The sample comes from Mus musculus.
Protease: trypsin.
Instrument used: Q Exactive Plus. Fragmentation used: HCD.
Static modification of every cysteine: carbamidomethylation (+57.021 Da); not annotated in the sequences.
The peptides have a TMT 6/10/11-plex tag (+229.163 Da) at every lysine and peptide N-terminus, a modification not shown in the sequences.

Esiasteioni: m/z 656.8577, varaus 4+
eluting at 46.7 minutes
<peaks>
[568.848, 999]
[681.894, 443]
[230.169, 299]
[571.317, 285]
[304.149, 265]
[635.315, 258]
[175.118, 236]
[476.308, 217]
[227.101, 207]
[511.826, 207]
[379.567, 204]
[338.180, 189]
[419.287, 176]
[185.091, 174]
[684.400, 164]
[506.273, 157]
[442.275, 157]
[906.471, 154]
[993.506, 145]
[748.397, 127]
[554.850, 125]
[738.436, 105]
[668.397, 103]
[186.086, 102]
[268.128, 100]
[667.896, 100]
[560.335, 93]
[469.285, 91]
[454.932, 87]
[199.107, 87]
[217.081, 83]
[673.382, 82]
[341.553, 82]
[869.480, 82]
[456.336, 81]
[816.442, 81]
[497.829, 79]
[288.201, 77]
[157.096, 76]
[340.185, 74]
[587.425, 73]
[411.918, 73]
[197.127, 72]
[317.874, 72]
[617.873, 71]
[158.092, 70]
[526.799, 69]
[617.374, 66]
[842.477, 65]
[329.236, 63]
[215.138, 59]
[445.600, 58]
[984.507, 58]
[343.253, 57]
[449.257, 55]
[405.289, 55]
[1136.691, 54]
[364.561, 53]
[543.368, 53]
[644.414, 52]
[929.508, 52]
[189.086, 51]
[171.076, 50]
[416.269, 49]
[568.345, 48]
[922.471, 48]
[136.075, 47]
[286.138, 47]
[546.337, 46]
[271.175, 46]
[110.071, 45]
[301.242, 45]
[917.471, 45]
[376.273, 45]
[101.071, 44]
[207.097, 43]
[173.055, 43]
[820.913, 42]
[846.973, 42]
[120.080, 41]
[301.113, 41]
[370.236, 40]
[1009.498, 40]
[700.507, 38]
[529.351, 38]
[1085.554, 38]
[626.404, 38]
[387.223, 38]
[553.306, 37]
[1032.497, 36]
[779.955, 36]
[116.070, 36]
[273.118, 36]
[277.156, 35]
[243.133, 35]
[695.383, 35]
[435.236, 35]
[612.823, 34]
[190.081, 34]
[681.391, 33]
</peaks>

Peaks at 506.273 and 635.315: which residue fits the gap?
Observed difference: 129.042. Matching residue: glutamine (Q) with deamidation. Residue mass: 129.043.

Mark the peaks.
- y1 +R, 175.118
- y2 +L, 288.201
- y3 +M(+15.99), 435.236
- y4 +A, 506.273
- y5 +Q(+0.98), 635.315
- y6 +I, 748.397
- b1 +K, 587.425
- b2 +I, 700.507
- b3^2 +H, 419.287
- b4^2 +N, 476.308
- b4^3, 317.874
- b5^2 +A, 511.826
- b5^3, 341.553
- b6 +N, 1136.691
- b6^2, 568.848
- b6^3, 379.567
- b7^2 +P, 617.374
- b7^3, 411.918
- b8^2 +E, 681.894
- b8^3, 454.932
- b9^2 +L, 738.436
- y1-NH3, 158.092
- y2-NH3, 271.175
- y4-CH4SO, 442.275
- y5-CH4SO, 571.317
- y6-CH4SO, 684.400
- y8-CH4SO, 869.480
- y9-CH4SO, 984.507
- y10-CH4SO, 1085.554
- b6-NH3^2, 560.335
- b8-NH3^2, 673.382
- b10-H2O^2, 779.955
- internal DG, 173.055
- internal NA, 186.086
- internal TD-CO, 189.086
- internal LT-H2O, 197.127
- internal PE-CO, 199.107
- internal LT, 215.138
- internal TD, 217.081
- internal PE, 227.101
- internal EL, 243.133
- internal DGQ, 301.113
- internal PEL, 340.185
- immonium Q, 101.071
- immonium H, 110.071
- intact tag, 230.169
- b7^2 M+1, 617.873

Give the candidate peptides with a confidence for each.
KIHNANPELTDGQIQ(+0.98)AM(+15.99)LR (confidence 0.99)